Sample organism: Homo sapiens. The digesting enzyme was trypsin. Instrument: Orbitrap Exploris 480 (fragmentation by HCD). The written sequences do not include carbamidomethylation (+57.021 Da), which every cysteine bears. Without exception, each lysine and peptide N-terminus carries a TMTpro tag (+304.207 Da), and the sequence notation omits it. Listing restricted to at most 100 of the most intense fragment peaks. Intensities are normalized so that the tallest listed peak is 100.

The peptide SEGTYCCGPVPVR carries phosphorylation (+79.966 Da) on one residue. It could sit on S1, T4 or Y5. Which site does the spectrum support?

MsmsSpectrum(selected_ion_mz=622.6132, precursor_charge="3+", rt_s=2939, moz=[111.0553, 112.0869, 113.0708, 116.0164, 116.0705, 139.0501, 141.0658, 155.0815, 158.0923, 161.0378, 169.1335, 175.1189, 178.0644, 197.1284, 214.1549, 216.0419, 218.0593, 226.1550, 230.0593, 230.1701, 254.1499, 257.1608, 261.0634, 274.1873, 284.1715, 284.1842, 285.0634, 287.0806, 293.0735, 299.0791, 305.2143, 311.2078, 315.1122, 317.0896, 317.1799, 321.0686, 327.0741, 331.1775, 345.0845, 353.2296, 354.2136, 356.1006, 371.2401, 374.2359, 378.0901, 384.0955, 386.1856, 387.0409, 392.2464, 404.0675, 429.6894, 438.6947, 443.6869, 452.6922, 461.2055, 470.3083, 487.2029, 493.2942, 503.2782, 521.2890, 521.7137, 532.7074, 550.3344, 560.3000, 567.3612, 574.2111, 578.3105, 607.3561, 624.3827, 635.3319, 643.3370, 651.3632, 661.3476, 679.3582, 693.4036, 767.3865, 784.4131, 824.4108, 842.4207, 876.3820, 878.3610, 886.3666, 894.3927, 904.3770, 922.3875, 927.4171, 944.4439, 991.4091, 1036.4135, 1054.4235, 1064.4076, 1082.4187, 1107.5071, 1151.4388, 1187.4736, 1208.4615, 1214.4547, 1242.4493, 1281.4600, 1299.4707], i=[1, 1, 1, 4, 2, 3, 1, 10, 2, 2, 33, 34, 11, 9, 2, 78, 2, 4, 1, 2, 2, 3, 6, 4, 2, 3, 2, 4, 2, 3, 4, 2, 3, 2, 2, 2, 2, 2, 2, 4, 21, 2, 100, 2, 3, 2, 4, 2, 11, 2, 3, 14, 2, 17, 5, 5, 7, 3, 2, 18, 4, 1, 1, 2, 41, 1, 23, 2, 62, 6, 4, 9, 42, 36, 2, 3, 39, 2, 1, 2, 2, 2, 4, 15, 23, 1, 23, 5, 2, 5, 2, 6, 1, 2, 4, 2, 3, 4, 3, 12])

Modification site Y5, peptide SEGTY(+79.97)CCGPVPVR. Y5 accounts for b4 at 679.3582 and y9 at 1187.4736, which T4 cannot do. Y5, not S1, is consistent with b2 at 521.2890, b3 at 578.3105 and b4 at 679.3582.

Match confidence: 95%
Annotated peaks: 112.0869 [Imm-R-NH3], 155.0815 [internal-GP], 158.0923 [y1-NH3], 169.1335 [internal-PV-CO], 175.1189 [y1], 197.1284 [internal-PV], 216.0419 [Imm-Y(ph)], 218.0593 [internal-CG], 254.1499 [internal-GPV], 257.1608 [y2-NH3], 274.1873 [y2], 284.1842 [y5²⁺], 293.0735 [internal-CC-CO], 305.2143 [intact tag], 315.1122 [internal-CGP], 317.0896 [internal-TY(+79.97)-CO], 321.0686 [internal-CC], 327.0741 [internal-TY(+79.97)-H2O], 345.0845 [internal-TY(+79.97)], 353.2296 [y3-H2O], 354.2136 [y3-NH3], 371.2401 [y3], 378.0901 [internal-CCG], 392.2464 [b1], 404.0675 [internal-Y(+79.97)C], 470.3083 [y4], 493.2942 [a2], 503.2782 [b2-H2O], 521.2890 [b2], 550.3344 [y5-NH3], 560.3000 [b3-H2O], 567.3612 [y5], 578.3105 [b3], 607.3561 [y6-NH3], 624.3827 [y6], 651.3632 [a4], 661.3476 [b4-H2O], 679.3582 [b4], 767.3865 [y7-NH3], 784.4131 [y7], 894.3927 [a5], 904.3770 [b5-H2O], 922.3875 [b5], 927.4171 [y8-NH3], 944.4439 [y8], 1054.4235 [a6], 1064.4076 [b6-H2O], 1082.4187 [b6], 1187.4736 [y9], 1214.4547 [a7], 1242.4493 [b7], 1281.4600 [b8-H2O], 1299.4707 [b8]